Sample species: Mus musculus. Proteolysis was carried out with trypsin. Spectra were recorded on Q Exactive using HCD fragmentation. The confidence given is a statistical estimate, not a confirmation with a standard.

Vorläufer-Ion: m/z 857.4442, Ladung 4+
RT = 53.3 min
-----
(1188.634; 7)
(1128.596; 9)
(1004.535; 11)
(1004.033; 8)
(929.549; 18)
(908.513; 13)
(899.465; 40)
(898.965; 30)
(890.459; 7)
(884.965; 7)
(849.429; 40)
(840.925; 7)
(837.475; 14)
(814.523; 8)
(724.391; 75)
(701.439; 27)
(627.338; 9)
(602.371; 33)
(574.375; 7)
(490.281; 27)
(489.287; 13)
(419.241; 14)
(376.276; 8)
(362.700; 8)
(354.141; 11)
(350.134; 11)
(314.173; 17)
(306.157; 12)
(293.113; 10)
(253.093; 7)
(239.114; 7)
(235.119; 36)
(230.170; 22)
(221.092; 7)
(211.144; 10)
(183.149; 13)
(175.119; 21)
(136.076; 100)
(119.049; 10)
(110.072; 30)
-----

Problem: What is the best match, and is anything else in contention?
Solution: [TMT6plex]-TTGIVLDSGDGVTHN[Deamidated]VPIYEGYALPHAIMR
Estimated probability: 0.90

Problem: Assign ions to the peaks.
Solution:
* 175.119 = y1
* 306.157 = y2
* 419.241 = y3
* 490.281 = y4
* 627.338 = y5
* 314.173 = y5^2
* 724.391 = y6
* 362.700 = y6^2
* 837.475 = y7
* 908.513 = y8
* 1128.596 = y10
* 489.287 = b3
* 602.371 = b4
* 701.439 = b5
* 814.523 = b6
* 929.549 = b7
* 1188.634 = b10
* 849.429 = b15^2
* 898.965 = b16^2
* 1004.033 = b18^2
* 840.925 = b15-NH3^2
* 890.459 = b16-NH3^2
* 574.375 = a4
* 183.149 = internal PI-CO
* 211.144 = internal PI
* 221.092 = internal GY
* 235.119 = internal PH
* 239.114 = internal TH
* 253.093 = internal HN[Deamidated]
* 293.113 = internal YE
* 350.134 = internal YEG
* 354.141 = internal THN[Deamidated]
* 110.072 = H immonium
* 136.076 = Y immonium
* 230.170 = intact tag
* 899.465 = b16^2 13C
* 1004.535 = b18^2 13C

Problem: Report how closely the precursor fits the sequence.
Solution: Referenced to the computed m/z of 857.4446, the error is -0.4 ppm.

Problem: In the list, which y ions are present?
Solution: y1, y2, y3, y4, y5, y6, y7, y8 and y10.

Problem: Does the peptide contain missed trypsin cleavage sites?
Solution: Missed cleavages: none.

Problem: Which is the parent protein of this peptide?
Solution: Actin, alpha skeletal muscle (Acta1, P68134), residues 150 to 179 (other genes whose proteins hold it: 4).